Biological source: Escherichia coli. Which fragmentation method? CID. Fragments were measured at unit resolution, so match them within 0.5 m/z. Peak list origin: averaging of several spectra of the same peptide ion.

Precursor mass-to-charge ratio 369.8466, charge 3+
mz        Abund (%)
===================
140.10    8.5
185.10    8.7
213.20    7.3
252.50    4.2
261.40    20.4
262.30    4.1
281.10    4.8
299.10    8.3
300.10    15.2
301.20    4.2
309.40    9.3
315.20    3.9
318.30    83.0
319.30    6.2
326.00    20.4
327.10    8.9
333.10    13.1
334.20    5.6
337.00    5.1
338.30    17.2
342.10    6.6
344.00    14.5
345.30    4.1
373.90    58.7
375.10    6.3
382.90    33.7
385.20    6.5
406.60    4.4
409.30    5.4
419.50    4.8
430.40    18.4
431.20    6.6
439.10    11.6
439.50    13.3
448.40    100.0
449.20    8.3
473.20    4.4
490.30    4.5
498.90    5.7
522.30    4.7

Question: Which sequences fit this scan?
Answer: Q(-17.03)TMEIHHTK (0.99)

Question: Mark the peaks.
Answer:
| m/z | ion |
|---|---|
| 385.20 | y_3 |
| 522.30 | y_4 |
| 318.30 | y_5^2+ |
| 382.90 | y_6^2+ |
| 448.40 | y_7^2+ |
| 498.90 | y_8^2+ |
| 333.10 | y_8^3+ |
| 213.20 | b_2 |
| 344.00 | b_3 |
| 473.20 | b_4 |
| 309.40 | y_5-H2O^2+ |
| 373.90 | y_6-H2O^2+ |
| 185.10 | a_2 |

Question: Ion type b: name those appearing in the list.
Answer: b2, b3 and b4.